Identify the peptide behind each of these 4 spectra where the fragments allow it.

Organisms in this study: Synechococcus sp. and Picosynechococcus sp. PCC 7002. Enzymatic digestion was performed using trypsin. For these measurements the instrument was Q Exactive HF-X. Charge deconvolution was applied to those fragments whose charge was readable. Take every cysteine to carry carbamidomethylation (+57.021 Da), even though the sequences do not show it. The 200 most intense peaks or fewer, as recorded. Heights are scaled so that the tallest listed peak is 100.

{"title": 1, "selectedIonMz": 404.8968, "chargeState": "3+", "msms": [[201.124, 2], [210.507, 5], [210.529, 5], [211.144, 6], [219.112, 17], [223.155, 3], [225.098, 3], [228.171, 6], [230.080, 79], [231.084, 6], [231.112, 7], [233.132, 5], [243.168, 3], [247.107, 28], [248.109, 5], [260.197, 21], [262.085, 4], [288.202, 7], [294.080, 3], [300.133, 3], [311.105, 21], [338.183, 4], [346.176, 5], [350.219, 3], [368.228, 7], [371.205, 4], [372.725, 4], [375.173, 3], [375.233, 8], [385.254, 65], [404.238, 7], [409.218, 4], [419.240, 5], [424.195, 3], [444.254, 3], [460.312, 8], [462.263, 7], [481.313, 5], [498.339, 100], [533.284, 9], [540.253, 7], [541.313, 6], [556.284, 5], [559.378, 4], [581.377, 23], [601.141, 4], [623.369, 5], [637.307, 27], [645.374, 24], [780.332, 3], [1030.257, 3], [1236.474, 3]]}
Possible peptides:
* M(ox)NIVVVGLSHK (90%)
Protein: Glutamyl-tRNA reductase (hemA, B1XLK6) | Location: 1-11 | Precursor neutral mass: 1211.669 Da
Peaks accounted for: {"371.21": "y3 +SHK", "541.31": "y5 +GL", "262.09": "b2 +M(ox)N", "375.17": "b3 +I", "556.28": "b5-NH3"}

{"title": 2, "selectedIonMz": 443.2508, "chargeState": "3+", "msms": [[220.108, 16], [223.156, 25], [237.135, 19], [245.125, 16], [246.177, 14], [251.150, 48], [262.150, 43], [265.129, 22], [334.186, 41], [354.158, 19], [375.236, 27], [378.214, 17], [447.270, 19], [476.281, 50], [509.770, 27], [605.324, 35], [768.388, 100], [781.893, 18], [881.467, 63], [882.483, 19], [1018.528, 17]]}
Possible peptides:
* LPVHLYETISR (99%)
Protein: RNA polymerase sigma factor SigA (rpoD, A0ABT6F0Y0) | Location: 228-238 | Precursor neutral mass: 1326.731 Da
Peaks accounted for: {"262.15": "y2 +SR", "375.24": "y3 +I", "476.28": "y4 +T", "605.32": "y5 +E", "768.39": "y6 +Y", "881.47": "y7 +L", "1018.53": "y8 +H", "509.77": "y8++", "447.27": "b4", "245.13": "y2-NH3", "223.16": "internal HL-CO", "237.14": "internal VH", "251.15": "internal HL", "334.19": "internal PVH"}

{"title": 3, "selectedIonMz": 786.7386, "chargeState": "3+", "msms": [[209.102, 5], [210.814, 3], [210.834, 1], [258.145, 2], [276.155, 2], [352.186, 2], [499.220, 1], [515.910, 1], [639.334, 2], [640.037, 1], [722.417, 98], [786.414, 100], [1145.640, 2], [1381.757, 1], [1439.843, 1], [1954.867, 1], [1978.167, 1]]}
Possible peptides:
* AHGSTEGVTHHVDTSVAGLLIEK (60%)
Precursor neutral mass: 2357.194 Da
Peaks accounted for: {"276.16": "y2 +EK", "1145.64": "y11", "1381.76": "y13 +HV", "209.10": "b2 +AH", "258.15": "y2-H2O"}

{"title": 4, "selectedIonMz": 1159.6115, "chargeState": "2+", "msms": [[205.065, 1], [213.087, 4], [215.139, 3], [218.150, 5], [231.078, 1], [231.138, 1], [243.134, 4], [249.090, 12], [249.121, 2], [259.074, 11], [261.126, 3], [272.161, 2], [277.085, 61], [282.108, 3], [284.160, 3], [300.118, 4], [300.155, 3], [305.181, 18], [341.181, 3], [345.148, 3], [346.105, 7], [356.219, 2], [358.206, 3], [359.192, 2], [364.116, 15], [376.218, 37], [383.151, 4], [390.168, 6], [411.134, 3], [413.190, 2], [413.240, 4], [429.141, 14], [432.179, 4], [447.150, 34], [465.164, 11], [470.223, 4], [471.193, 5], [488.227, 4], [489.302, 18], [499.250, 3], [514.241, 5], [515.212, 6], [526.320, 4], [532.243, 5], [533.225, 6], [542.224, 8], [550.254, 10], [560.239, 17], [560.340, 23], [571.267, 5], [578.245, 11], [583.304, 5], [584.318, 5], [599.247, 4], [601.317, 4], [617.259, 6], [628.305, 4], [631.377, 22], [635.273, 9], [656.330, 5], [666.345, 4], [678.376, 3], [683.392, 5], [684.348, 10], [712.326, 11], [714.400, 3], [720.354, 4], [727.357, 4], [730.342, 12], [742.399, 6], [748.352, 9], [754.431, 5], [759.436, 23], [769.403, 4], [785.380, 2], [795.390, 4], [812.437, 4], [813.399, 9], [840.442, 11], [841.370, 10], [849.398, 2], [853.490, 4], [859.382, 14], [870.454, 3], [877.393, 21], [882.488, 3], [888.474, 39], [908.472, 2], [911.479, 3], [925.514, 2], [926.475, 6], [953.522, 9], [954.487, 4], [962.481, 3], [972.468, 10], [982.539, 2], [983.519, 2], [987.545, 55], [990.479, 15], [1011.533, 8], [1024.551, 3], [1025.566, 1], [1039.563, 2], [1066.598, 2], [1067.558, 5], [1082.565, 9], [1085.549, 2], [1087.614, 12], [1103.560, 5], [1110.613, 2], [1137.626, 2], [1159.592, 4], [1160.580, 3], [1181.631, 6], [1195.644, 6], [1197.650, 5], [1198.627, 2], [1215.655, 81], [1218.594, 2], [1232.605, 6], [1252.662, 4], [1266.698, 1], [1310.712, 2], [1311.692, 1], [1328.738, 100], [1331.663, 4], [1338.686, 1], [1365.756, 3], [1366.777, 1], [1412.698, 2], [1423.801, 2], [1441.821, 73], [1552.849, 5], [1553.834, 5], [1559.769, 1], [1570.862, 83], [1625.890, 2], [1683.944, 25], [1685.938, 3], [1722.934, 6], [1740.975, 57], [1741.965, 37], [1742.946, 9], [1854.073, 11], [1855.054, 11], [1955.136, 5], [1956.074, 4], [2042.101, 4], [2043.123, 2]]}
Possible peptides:
* M(ox)ESTLGLEIIEVVEQAAIASAK (99%)
Protein: D-fructose 1,6-bisphosphatase class 2/sedoheptulose 1,7-bisphosphatase (SYNPCC7002_A1301, B1XLK5) | Location: 1-22 | Precursor neutral mass: 2317.208 Da
Peaks accounted for: {"218.15": "y2 +AK", "305.18": "y3 +S", "376.22": "y4 +A", "489.30": "y5 +I", "560.34": "y6 +A", "631.38": "y7 +A", "759.44": "y8 +Q", "888.47": "y9 +E", "987.55": "y10 +V", "1215.66": "y12 +EV", "1328.74": "y13 +I", "1441.82": "y14 +I", "1570.86": "y15 +E", "1683.94": "y16 +L", "1740.98": "y17 +G", "277.09": "b2 +M(ox)E", "364.12": "b3 +S", "465.16": "b4 +T", "578.25": "b5 +L", "635.27": "b6 +G", "748.35": "b7 +L", "877.39": "b8 +E", "990.48": "b9 +I", "1103.56": "b10 +I", "1232.61": "b11 +E", "1331.66": "b12 +V", "1559.77": "b14 +VE", "358.21": "y4-H2O", "359.19": "y4-NH3", "1197.65": "y12-H2O", "1198.63": "y12-NH3", "1423.80": "y14-H2O", "1552.85": "y15-H2O", "213.09": "b2-CH4SO", "259.07": "b2-H2O", "300.12": "b3-CH4SO", "346.11": "b3-H2O", "447.15": "b4-H2O", "560.24": "b5-H2O", "571.27": "b6-CH4SO", "617.26": "b6-H2O", "730.34": "b7-H2O", "813.40": "b8-CH4SO", "859.38": "b8-H2O", "926.48": "b9-CH4SO", "972.47": "b9-H2O", "1039.56": "b10-CH4SO", "1085.55": "b10-H2O", "249.09": "a2", "550.25": "a5", "720.35": "a7", "849.40": "a8", "962.48": "a9", "215.14": "internal TL", "243.13": "internal LE", "272.16": "internal TLG", "300.16": "internal GLE", "356.22": "internal LEI", "413.24": "internal LGLE", "1741.97": "y17 isotope"}